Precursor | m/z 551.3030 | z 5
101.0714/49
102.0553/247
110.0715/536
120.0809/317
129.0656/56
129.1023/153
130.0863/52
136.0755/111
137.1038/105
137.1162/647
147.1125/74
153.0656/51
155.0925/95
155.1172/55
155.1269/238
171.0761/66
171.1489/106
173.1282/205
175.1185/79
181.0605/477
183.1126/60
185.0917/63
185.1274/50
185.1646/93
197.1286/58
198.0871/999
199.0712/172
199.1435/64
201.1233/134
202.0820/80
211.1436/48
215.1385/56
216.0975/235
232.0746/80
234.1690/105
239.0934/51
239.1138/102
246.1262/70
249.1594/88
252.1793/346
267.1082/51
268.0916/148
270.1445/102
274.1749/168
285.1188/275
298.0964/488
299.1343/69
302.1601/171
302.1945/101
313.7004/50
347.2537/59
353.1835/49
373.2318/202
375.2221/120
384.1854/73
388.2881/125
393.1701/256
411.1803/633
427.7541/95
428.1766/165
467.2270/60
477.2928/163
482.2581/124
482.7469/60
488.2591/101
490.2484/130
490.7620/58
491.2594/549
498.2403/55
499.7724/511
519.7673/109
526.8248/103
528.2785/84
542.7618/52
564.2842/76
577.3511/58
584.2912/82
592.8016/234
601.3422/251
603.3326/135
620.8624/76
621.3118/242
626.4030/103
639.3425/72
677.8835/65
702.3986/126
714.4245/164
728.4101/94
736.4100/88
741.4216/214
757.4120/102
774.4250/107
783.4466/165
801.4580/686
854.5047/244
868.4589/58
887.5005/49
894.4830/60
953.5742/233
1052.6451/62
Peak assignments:
102.06: imm. E
110.07: imm. H
137.12: y_1-H2O
155.13: y_1
234.17: y_2-H2O
252.18: y_2
298.10: b_2
299.13: int(PSN)
302.16: b_5-H2O^2+
313.70: y_5^2+
347.25: int(PLK[+8.0142])
375.22: int(THK[+8.0142])
388.29: y_3
393.17: b_3-H2O
411.18: b_3
427.75: y_7^2+
428.18: int(PSNE)
467.23: int(IDTH)
477.29: y_8^2+
490.25: int(DTHK[+8.0142])
519.77: b_9-NH3^2+
526.82: y_9^2+
528.28: b_9^2+
577.35: y_10^2+
584.29: b_10-NH3^2+
592.80: b_10^2+
620.86: y_11^2+
621.31: b_5
677.88: y_12^2+
728.41: y_13^2+
741.42: y_6
854.50: y_7
953.57: y_8
1052.65: y_9
Top candidate: HC[+57.0215]IPLK[+8.0142]PSNELTNSTVVIDTHK[+8.0142]PK[+8.0142] (prob. 0.99)
Modifications: carbamidomethylation on C2, a heavy SILAC label on K6, a heavy SILAC label on K22 and a heavy SILAC label on K24; Monoisotopic mass: 2751.4804 Da; Precursor mass error: -0.6 ppm; Backbone bonds with an ion: 17 of 23; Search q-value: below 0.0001; Protein: Cytoskeleton-associated protein 2 (CKAP2, Q8WWK9); Protein positions: 99-122; Observed mass: 2751.479 Da

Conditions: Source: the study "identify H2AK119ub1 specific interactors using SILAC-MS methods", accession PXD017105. The sample is from Homo sapiens. Experimental condition: strain: HEK293T; material: nuclear extract pull-down; extract: mononucleosome pull-down, in-gel digest; bait: H2AK119ub1 mononucleosome and unmodified H2A mononucleosome mixed. Proteolytic enzyme: trypsin. Measured on Q Exactive (HCD).